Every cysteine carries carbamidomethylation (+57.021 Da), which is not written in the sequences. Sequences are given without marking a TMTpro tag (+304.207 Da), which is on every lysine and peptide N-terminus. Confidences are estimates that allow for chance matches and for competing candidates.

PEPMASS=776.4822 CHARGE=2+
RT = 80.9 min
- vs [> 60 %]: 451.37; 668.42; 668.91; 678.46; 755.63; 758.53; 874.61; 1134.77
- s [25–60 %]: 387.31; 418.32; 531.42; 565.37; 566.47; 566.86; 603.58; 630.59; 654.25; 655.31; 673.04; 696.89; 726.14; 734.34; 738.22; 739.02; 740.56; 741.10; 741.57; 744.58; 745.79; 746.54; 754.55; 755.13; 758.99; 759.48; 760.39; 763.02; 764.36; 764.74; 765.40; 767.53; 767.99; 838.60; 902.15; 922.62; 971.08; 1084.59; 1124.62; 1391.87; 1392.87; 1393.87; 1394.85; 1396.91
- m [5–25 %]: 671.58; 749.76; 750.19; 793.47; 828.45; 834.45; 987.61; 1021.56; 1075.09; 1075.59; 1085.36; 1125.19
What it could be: {"LLVEDINK": 0.99}
Chemical formula: C58[13C]14H124N12[15N]4O20 | Precursor mass error: -2.0 ppm | Explained intensity: 26% | Bond coverage: 7 of 7 | Organism: Homo sapiens | Neutral mass: 1550.950 Da | Stretches of unproven order: none
Annotation: [(451.37, "y_1"), (874.61, "b_5"), (1134.77, "y_7"), (678.46, "y_3"), (767.53, "precursor-H2O^2+"), (418.32, "b_1"), (531.42, "b_2"), (922.62, "y_5"), (630.59, "b_3"), (565.37, "y_2"), (1084.59, "b_7-NH3"), (793.47, "y_4"), (1021.56, "y_6"), (987.61, "b_6")]

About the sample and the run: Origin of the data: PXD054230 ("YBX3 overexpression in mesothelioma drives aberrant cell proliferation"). The sample is from Homo sapiens. Experimental condition: material: cultured cells; extract: OOPS interface (RNA-bound proteins); mixed conditions: mesothelioma patient-derived cell lines 7T, 8T, 13T and healthy primary control cells. Proteins were proteolysed with trypsin. Acquisition: CID on Orbitrap Fusion Lumos. Fragment tolerance: 0.5 m/z.